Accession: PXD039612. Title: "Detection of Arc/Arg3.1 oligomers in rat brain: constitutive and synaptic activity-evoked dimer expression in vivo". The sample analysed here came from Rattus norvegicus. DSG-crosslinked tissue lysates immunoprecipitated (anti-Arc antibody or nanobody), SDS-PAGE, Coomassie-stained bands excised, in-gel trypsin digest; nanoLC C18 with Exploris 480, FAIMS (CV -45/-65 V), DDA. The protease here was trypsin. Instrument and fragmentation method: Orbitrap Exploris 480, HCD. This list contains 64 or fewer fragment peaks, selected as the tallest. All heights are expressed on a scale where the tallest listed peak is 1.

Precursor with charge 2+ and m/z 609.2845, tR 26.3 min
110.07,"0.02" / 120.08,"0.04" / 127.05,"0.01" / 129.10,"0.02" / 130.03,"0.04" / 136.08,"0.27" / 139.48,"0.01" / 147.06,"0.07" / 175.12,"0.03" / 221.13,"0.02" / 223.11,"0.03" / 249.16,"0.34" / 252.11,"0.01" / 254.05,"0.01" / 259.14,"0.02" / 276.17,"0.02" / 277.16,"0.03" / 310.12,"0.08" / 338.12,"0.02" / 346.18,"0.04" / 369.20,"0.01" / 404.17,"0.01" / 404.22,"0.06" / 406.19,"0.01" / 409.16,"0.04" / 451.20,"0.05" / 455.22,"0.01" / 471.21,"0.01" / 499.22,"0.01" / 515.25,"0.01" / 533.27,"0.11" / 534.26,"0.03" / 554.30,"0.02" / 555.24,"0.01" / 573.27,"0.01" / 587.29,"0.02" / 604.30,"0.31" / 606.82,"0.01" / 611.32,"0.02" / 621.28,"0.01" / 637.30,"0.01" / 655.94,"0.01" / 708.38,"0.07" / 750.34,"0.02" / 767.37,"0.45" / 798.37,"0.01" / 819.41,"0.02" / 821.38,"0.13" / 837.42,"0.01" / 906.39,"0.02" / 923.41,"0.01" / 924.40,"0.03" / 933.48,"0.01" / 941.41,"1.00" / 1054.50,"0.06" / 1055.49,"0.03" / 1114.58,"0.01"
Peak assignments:
175.12: y1 +R
276.17: y2 +T
404.22: y3 +Q
533.27: y4 +E
604.30: y5 +A
767.37: y6 +Y
941.41: y7 +C[+71.0371]
471.21: y7++
1054.50: y8 +I
277.16: b2 +YI
451.20: b3 +C[+71.0371]
515.25: y4-H2O
750.34: y6-NH3
923.41: y7-H2O
924.40: b7-H2O
249.16: a2
310.12: C[+71.0371]Y-CO internal
338.12: C[+71.0371]Y internal
409.16: C[+71.0371]YA internal
136.08: imm Y
Best hit: YIC[+71.0371]YAEQTR
Probability correct: 90%
Modifications: propionamide on C3
Chemical formula: C53H80N14O17S
Calculated monoisotopic mass: 1216.5547 Da
Intensity explained: 77%
Taxon: Rattus norvegicus